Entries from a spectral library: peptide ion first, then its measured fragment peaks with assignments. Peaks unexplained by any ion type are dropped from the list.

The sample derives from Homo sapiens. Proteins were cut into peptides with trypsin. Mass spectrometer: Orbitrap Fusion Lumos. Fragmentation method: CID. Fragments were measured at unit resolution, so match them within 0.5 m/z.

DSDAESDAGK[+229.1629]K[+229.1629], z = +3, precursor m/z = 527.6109
367.5   29.8 y2++
376.3   55.6 y1
377.2   16.1 y1 isotope
389.2   16.9 b4
395.8   100.0 y3++ or b8++
431.5   68.0 y4++
489.0   35.8 y5++
521.9   60.1 p-H2O+++
597.1   79.2 y7++
603.5   82.1 b10++
632.7   39.7 y8++
690.1   44.7 y9++
791.2   16.4 b8
792.1   8.4 b8 isotope
P(correct): 0.99

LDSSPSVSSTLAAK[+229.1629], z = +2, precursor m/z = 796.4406
376.2   42.8 y1
385.1   4.9 b4-H2O
447.3   55.6 y2
448.3   5.3 y2 isotope
518.3   57.9 y3
519.2   7.0 y3 isotope
586.4   9.5 y10-H2O++
595.4   80.8 y10++
631.4   24.2 y4
632.3   10.1 y4 isotope
638.9   13.8 y11++
668.3   16.0 b7-H2O
682.4   9.2 y12++
686.3   15.6 b7
732.5   21.6 y5
733.6   4.1 y5 isotope
755.4   9.0 b8-H2O
773.4   6.9 b8
787.5   18.3 p-H2O++
819.5   30.8 y6
820.5   6.2 y6 isotope
906.5   100.0 y7
907.5   28.9 y7 isotope
943.5   8.2 b10-H2O
961.4   5.3 b10
1005.6   12.0 y8
1056.5   14.4 b11-H2O
1074.6   12.0 b11 or y9-H2O
1092.6   8.9 y9
1127.6   7.4 b12-H2O
1128.5   3.6 b12-H2O isotope
1145.6   16.0 b12
1146.6   4.4 b12 isotope
1189.7   36.0 y10
1190.7   9.0 y10 isotope
1198.7   12.1 b13-H2O
1216.6   13.0 b13
P(correct): 0.99

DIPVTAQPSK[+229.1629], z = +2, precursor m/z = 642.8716
376.3   2.5 y1
425.2   3.6 b4
526.3   4.3 b5
528.9   100.0 y8++
560.4   49.2 y3
561.3   6.4 y3 isotope
579.3   10.1 b6-H2O
580.3   1.4 b6-H2O isotope
597.3   8.5 b6
598.3   2.0 b6 isotope
634.1   5.3 p-H2O++
688.4   16.7 y4
689.5   2.2 y4 isotope
707.3   2.3 b7-H2O
725.3   23.7 b7
726.3   2.7 b7 isotope
759.5   4.6 y5
860.4   6.3 y6
P(correct): 0.99

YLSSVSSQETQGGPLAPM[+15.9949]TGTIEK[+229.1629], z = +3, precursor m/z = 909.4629
376.3   6.2 y1
505.3   28.0 y2
506.3   5.3 y2 isotope
561.5   100.0 y8++
597.1   28.2 y9++
618.4   8.0 y3
702.1   15.2 y11++
719.4   7.0 y4
730.6   5.8 y12++
758.8   16.8 y13++ or b15-H2O++
768.1   13.4 b15++
776.5   15.0 y5
777.3   5.7 y5 isotope
803.6   27.7 b16++
823.1   4.7 y14++
873.6   8.7 y15++
877.6   7.8 y6
1045.8   5.1 y18++
1089.4   20.7 y19++
1103.6   13.7 y8-H2O
1111.7   9.0 b22++
1121.6   38.3 y8
1122.6   28.7 y8 isotope
1129.6   35.6 y20-H2O++
1210.5   7.4 b11
1211.6   5.2 b11 isotope
1324.6   5.5 b13
1325.6   4.7 b13 isotope
1534.7   5.8 b15
1588.8   5.0 b16-NH3
1605.8   20.5 b16
P(correct): 0.99

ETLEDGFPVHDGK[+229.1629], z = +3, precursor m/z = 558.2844
326.1   4.5 b3-H2O
343.3   5.7 y4++
432.3   2.5 y6-H2O++
441.3   100.0 y6++
455.2   6.1 b4-H2O
481.6   8.4 y11+++
514.9   10.8 y7++
543.4   31.2 y8++
570.2   4.4 b5-H2O
591.9   3.4 y9-H2O++
600.9   48.7 y9++
627.2   7.4 b6-H2O
628.1   2.0 b6-H2O isotope
656.4   6.6 y10-H2O++
665.3   13.4 y10++
722.0   13.1 y11++
774.3   13.8 b7-H2O
775.2   3.7 b7-H2O isotope
792.3   2.5 b7
P(correct): 0.99